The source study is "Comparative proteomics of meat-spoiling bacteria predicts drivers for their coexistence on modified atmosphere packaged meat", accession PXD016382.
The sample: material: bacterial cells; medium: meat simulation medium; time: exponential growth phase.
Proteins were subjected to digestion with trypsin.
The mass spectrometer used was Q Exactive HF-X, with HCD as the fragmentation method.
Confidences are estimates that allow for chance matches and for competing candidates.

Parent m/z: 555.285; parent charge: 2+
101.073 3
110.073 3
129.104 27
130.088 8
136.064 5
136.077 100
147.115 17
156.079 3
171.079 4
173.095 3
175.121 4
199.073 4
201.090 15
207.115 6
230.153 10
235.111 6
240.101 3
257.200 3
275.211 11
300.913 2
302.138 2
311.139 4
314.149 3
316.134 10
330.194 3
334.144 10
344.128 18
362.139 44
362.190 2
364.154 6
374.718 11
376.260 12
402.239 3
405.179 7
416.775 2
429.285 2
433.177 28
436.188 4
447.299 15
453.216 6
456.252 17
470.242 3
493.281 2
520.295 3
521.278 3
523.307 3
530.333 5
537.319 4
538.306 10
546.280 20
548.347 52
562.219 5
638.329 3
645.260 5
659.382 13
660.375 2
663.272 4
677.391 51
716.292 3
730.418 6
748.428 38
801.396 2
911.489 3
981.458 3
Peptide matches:
1. [Gln->pyro-Glu]-QSYAETATKK (confidence 99%)
Elemental formula: C48H76N12O18; Explained intensity: 87%; Bonds covered: 8 of 9; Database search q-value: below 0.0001; Protein: Anaerobic ribonucleoside-triphosphate reductase (nrdD, A0ABS7V311); Residues whose order the peaks leave open: Q1-S2
Marked peaks:
- Imm-Q, 101.073
- y_1-18, 129.104
- y_1-17, 130.088
- Imm-Y, 136.077
- y_1, 147.115
- a_2, 171.079
- TA internal, 173.095
- b_2, 199.073
- AE internal, 201.090
- YA-28 internal, 207.115
- TK internal, 230.153
- YA internal, 235.111
- y_2-18, 257.200
- y_2, 275.211
- AET internal, 302.138
- y_6-18(2+), 330.194
- a_3, 334.144
- b_3-18, 344.128
- b_3, 362.139
- YAE internal, 364.154
- y_7(2+), 374.718
- y_3, 376.260
- TATK internal, 402.239
- a_4, 405.179
- y_4-18, 429.285
- b_4, 433.177
- y_4, 447.299
- y_8(2+), 456.252
- y_5-18, 530.333
- precursor-18(2+), 546.280
- y_5, 548.347
- b_5, 562.219
- b_6-18, 645.260
- y_6-18, 659.382
- b_6, 663.272
- y_6, 677.391
- b_7-18, 716.292
- y_7-18, 730.418
- y_7, 748.428
- y_8, 911.489